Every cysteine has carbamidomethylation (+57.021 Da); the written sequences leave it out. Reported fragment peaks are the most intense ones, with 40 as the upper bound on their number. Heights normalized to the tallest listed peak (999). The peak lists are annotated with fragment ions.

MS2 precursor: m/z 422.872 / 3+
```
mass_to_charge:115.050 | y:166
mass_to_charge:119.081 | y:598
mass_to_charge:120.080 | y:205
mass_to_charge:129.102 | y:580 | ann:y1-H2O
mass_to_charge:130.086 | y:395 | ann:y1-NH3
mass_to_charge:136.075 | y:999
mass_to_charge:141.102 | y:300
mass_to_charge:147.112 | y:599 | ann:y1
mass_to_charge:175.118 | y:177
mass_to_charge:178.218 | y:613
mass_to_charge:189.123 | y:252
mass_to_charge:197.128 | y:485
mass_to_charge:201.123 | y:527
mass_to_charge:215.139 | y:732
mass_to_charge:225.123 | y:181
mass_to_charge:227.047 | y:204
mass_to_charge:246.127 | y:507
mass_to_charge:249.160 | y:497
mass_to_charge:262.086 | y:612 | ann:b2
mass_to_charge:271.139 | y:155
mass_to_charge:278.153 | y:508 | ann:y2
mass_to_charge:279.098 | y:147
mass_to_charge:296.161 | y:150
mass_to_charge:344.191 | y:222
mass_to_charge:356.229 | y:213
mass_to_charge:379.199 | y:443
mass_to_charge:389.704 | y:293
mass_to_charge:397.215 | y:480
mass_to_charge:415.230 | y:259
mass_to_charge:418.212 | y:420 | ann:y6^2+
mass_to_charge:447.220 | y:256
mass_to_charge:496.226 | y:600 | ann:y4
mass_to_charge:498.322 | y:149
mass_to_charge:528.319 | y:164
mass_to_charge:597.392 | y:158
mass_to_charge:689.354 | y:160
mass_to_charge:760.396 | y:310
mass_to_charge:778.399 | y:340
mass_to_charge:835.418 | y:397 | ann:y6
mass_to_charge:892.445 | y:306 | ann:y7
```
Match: TCLGPK(gg)SMMK (0.99)
Molecular formula: C51H91N15O16S3 | Matched intensity: 30% | Cleavages seen: 6 of 9 | From protein: T-complex protein 1 subunit gamma (CCT3, P49368) | Position in protein: 39-48 | Protein's organism: Homo sapiens | Neutral mass: 1265.594 Da

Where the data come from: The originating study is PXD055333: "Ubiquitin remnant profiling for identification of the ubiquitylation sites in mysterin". Material from Homo sapiens was analysed. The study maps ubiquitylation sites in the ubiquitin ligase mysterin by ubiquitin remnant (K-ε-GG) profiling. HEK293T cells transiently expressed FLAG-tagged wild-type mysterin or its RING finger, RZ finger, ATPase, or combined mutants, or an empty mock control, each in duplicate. Sample conditions: strain: HEK293T; material: cells; genotype: mysterin RING finger and RZ finger mutant (H4014N/H4509A) overexpression; extract: K-ε-GG ubiquitin remnant peptide enrichment. enzyme=trypsin. Acquisition details: instrument Orbitrap Fusion Lumos, fragmentation HCD.